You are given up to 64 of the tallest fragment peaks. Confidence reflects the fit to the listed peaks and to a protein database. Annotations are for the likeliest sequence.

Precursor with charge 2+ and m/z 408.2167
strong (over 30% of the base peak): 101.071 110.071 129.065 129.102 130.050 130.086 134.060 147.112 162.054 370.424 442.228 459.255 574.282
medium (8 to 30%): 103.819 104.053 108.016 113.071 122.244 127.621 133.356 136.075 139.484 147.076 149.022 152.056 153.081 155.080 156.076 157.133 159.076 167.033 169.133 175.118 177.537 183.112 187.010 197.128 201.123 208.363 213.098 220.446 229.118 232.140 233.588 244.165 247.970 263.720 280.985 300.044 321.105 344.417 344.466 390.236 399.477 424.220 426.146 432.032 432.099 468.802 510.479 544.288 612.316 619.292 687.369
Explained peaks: {"a1": 101.071, "y1-H2O": 129.102, "y1-NH3": 130.086, "y1": 147.112, "y2": 244.165, "y5": 574.282, "y6": 687.369}
Peptide call: QLTDNPK
Estimated confidence: fairly confident
Modifications: none | Chemical formula: C34H58N10O13 | Calculated mass: 814.4185 Da | Mass error: +0.4 ppm | Matched intensity: 26% | Cleavages seen: 4 of 6 | Precursor neutral mass: 814.419 Da | Order not fixed by the main ion series: T3-N5

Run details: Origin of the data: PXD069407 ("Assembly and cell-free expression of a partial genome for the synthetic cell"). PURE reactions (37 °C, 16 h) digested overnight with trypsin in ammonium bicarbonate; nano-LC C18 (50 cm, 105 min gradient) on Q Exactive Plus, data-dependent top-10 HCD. The sample: material: cell-free expression reaction (PURE system); time: 16 h at 37 °C; extract: tryptic digest. Digestion: trypsin.